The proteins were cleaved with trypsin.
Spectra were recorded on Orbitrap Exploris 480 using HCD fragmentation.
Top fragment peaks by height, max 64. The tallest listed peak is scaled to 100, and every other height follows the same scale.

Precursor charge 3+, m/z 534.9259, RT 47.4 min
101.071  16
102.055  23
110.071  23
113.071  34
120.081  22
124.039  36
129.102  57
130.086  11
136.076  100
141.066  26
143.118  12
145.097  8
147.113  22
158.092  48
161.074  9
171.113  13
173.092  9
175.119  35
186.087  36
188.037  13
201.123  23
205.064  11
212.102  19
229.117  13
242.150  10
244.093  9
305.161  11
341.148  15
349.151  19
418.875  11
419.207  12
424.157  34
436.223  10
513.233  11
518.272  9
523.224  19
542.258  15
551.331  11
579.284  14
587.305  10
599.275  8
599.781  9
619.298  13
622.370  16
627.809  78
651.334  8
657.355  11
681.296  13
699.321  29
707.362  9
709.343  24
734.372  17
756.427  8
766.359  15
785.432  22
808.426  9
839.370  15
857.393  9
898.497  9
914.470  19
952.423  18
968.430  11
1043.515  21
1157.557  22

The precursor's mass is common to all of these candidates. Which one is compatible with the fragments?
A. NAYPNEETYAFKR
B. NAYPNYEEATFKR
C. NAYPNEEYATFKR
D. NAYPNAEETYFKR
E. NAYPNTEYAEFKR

Result: C, NAYPNEEYATFKR.

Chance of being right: 90%
Assigned peaks: 136.076 is immonium Y | 627.809 is y10²⁺ | 158.092 is a2 | 186.087 is b2 | 175.119 is y1 | 709.343 is y11²⁺ | 102.055 is immonium E | 120.081 is immonium F | 1157.557 is y9 | 785.432 is y6 | 1043.515 is y8 | 349.151 is b3 | 914.470 is y7 | 622.370 is y5 | 341.148 is int PNE | 579.284 is y9²⁺ | 619.298 is y10-NH3²⁺ | 419.207 is y10³⁺+i | 551.331 is y4 | 418.875 is y10³⁺